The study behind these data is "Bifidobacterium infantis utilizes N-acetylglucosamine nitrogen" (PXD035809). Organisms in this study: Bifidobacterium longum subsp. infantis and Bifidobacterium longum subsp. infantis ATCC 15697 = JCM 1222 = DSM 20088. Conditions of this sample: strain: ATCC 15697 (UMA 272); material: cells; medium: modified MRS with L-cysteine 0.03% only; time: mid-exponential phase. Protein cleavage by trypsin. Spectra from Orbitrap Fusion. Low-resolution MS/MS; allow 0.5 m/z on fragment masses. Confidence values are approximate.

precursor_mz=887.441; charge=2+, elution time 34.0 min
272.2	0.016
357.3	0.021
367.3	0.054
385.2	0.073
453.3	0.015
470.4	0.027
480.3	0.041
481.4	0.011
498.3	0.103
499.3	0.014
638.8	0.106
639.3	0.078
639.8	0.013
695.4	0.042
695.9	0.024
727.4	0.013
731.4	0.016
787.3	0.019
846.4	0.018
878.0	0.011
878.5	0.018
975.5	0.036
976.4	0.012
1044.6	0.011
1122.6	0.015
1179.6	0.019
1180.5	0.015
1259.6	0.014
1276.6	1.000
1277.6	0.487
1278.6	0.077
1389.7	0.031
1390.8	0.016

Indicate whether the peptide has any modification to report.
Nope.

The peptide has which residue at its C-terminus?
R, that is, arginine.

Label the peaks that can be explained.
{"y11": 1276.6, "y11 13C": 1277.6, "y11^2": 638.8, "b5": 498.3, "b4": 385.2, "b4-H2O": 367.3, "y12^2": 695.4, "b5-H2O": 480.3, "y8": 975.5, "y12": 1389.7, "a5": 470.4, "a4": 357.3, "y7": 846.4, "y12 13C": 1390.8, "y6": 731.4, "b5 13C": 499.3, "y8 13C": 976.4, "b5-H2O 13C": 481.4}

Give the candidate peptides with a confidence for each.
ISLAIPGFEDQENNAR
Est. probability: 0.99

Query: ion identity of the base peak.
m/z 1276.6 = y11; the last 11 residues (PGFEDQENNAR), charge 1+.

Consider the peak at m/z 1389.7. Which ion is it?
The ion y12 accounts for m/z 1389.7: the last 12 residues (IPGFEDQENNAR), charge 1+.

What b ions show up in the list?
b4 and b5.

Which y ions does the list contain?
y6, y7, y8, y11 and y12.